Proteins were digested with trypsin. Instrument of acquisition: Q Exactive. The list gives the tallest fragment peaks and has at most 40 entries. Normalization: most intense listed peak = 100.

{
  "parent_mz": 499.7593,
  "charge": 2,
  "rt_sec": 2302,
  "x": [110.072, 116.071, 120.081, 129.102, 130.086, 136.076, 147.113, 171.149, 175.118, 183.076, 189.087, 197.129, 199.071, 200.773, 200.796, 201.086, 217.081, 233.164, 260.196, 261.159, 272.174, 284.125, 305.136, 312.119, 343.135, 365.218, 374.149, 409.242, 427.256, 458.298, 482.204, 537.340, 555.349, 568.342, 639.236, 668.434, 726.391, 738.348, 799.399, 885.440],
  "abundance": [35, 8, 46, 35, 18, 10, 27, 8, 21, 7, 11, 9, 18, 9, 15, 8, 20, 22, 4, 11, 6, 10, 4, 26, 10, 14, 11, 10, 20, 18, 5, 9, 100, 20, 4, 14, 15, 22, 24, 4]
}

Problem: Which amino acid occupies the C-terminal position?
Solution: Lysine [K].

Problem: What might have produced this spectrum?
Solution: IFC[Carbamidomethyl]NVFAK [confident]

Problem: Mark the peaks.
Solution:
120.081 immonium F
129.102 y1-H2O
130.086 y1-NH3
147.113 y1
233.164 a2
261.159 b2
365.218 y3
374.149 internal-C[Carbamidomethyl]NV
738.348 y6
885.440 y7

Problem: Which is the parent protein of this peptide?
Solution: UDP-glucuronosyltransferase 1-3 (LOC413043, A0A7M7MKM0), residues 318 to 325.

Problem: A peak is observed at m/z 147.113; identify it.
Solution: Peak m/z 147.113 -> y1: the last residue (K), charge 1+.